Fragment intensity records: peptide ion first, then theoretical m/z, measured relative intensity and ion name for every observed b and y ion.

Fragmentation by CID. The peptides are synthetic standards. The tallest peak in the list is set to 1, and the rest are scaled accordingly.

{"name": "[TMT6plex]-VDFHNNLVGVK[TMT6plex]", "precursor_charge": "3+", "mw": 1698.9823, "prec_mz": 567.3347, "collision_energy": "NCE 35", "moz": [364.700,376.276,421.722,444.266,475.344,478.743,532.366,535.285,555.335,584.819,591.334,613.330,628.869,631.434,662.864,728.393,744.518,842.436,858.561,972.604], "RelativeIntensity": [0.05,0.21,0.19,0.33,0.12,0.61,1.00,0.87,0.06,0.64,0.04,0.14,0.31,0.64,0.15,0.10,0.09,0.01,0.05,0.02], "annotation": ["b(4)(2+)","y(1)","b(5)(2+)","b(2)","y(2)","b(6)(2+)","y(3)","b(7)(2+)","y(8)(2+)","b(8)(2+)","b(3)","b(9)(2+)","y(9)(2+)","y(4)","b(10)(2+)","b(4)","y(5)","b(5)","y(6)","y(7)"]}

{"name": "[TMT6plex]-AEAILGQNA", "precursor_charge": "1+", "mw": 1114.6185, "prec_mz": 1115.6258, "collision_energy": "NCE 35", "moz": [430.250,501.287,502.262,614.371,615.346,727.455,784.477,815.426,912.535,1026.578], "RelativeIntensity": [0.32,0.58,0.03,0.98,0.06,1.00,0.39,0.01,0.79,0.60], "annotation": ["b(2)","b(3)","y(5)","b(4)","y(6)","b(5)","b(6)","y(8)","b(7)","b(8)"]}

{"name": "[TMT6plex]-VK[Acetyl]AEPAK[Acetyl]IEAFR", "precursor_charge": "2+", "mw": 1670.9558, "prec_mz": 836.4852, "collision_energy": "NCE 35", "moz": [322.187,329.239,393.224,487.277,499.344,519.313,522.267,570.381,635.351,672.370,699.424,796.477,805.457,867.514,876.494,973.547,1037.619,1102.589,1150.703,1173.626,1279.746,1343.732,1350.783,1497.851], "RelativeIntensity": [0.02,0.36,0.23,0.04,0.52,0.02,0.08,0.30,0.12,0.14,1.00,0.03,0.59,0.11,0.02,0.83,0.21,0.18,0.11,0.26,0.12,0.17,0.03,0.04], "annotation": ["y(2)","b(1)","y(3)","y(8)(2+)","b(2)","b(7)(2+)","y(4)","b(3)","y(5)","y(11)(2+)","b(4)","b(5)","y(6)","b(6)","y(7)","y(8)","b(7)","y(9)","b(8)","y(10)","b(9)","y(11)","b(10)","b(11)"]}

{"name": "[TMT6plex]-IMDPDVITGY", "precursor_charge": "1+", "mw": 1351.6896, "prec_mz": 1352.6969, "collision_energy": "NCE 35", "moz": [474.295,589.322,764.383,801.401,900.470,1010.450,1013.554,1114.602,1171.623], "RelativeIntensity": [0.06,1.00,0.03,0.52,0.38,0.01,0.46,0.13,0.16], "annotation": ["b(2)","b(3)","y(7)","b(5)","b(6)","y(9)","b(7)","b(8)","b(9)"]}

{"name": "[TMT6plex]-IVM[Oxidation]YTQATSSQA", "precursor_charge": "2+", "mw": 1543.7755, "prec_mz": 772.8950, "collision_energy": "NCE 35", "moz": [305.146,343.254,392.178,442.323,493.225,564.262,589.358,692.321,752.421,793.369,853.469,956.432,981.528,1052.565,1103.467,1153.612,1202.536,1240.645,1327.677], "RelativeIntensity": [0.14,0.10,0.16,0.18,0.20,0.20,0.22,0.37,0.35,0.08,0.43,0.10,0.69,0.98,0.10,1.00,0.14,0.47,0.39], "annotation": ["y(3)","b(1)","y(4)","b(2)","y(5)","y(6)","b(3)","y(7)","b(4)","y(8)","b(5)","y(9)","b(6)","b(7)","y(10)","b(8)","y(11)","b(9)","b(10)"]}

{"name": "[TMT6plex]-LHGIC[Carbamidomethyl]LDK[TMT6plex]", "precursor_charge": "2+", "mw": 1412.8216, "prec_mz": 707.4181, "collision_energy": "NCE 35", "moz": [343.254,376.276,480.313,491.303,536.295,537.335,604.387,650.419,764.417,810.449,877.501,923.533,934.523,1038.560,1071.582], "RelativeIntensity": [0.30,1.00,0.29,0.13,0.50,0.21,0.13,0.25,0.33,0.08,0.10,0.07,0.50,0.90,0.47], "annotation": ["b(1)","y(1)","b(2)","y(2)","y(7)(2+)","b(3)","y(3)","b(4)","y(4)","b(5)","y(5)","b(6)","y(6)","b(7)","y(7)"]}